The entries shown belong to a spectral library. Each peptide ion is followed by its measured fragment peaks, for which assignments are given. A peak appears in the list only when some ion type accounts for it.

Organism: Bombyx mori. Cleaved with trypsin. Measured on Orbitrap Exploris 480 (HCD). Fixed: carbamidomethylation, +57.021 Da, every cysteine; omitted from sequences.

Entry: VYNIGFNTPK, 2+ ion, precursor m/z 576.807
120.08 25 imm F
129.10 27 y1-H2O
130.09 12 y1-NH3
136.08 100 imm Y
147.11 25 y1
200.14 13 NI-CO internal
216.10 4 NT internal
226.16 5 y2-H2O
228.13 8 NI internal
235.14 50 a2
244.17 30 y2
263.14 20 b2
278.11 15 YN internal
345.21 7 y3
459.26 4 y4
663.35 22 y6
890.48 9 y8
Probability correct: 99%